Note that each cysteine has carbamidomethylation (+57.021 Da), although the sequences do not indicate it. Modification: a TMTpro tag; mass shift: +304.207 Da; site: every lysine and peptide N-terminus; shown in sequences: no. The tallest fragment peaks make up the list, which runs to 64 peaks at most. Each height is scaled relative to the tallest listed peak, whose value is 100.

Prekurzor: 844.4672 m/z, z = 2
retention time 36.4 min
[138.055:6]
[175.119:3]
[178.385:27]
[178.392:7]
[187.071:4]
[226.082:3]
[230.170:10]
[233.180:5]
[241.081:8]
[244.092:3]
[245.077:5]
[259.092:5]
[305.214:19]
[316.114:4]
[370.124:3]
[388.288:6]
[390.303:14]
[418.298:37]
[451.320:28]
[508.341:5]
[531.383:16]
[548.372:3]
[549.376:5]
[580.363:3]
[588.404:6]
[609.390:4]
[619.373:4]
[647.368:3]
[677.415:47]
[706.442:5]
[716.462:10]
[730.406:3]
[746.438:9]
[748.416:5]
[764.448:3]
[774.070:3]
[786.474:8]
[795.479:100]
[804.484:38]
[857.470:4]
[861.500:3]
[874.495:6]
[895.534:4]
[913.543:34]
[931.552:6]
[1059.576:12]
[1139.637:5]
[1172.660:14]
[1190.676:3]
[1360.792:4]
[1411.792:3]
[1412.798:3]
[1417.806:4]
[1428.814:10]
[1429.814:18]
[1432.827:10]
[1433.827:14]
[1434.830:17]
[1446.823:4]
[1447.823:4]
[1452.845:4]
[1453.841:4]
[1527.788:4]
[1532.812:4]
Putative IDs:
1. ILGQQS[Phospho]PEK	0.99
Modified residues: phosphorylation on S6; Formula: C59[13C]14H125N14[15N]4O24P; Theoretical neutral mass: 1686.9203 Da; Precursor error: -0.3 ppm; Share of listed intensity explained: 54%; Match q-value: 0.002; Precursor neutral mass: 1686.920 Da; Stretches of unproven order: Q5-S6
Fragment ions: 305.21 whole tag, 390.30 a1, 418.30 b1, 451.32 y1, 531.38 b2, 580.36 y2, 588.40 b3, 677.42 y3, 716.46 b4, 746.44 y4-H3PO4, 795.48 precursor-H3PO4²⁺, 874.50 y5-H3PO4, 913.54 b6-H3PO4, 1059.58 y7-H3PO4, 1139.64 b8-H3PO4, 1172.66 y8-H3PO4

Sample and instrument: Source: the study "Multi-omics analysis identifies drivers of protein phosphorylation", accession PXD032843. Organism of origin: Mus musculus. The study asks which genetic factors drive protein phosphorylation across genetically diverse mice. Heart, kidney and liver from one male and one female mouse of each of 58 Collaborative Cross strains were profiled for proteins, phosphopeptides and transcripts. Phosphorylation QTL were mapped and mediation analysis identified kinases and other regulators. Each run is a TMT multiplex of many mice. Conditions of this sample: strain: Collaborative Cross strains (mixed in multiplex); material: kidney; treatment: fasted 6 hours; extract: Fe-NTA phosphopeptide enrichment; multiplexed samples: male and female mice of 58 Collaborative Cross strains plus pooled reference. The protease used was trypsin. The fragmentation method was HCD.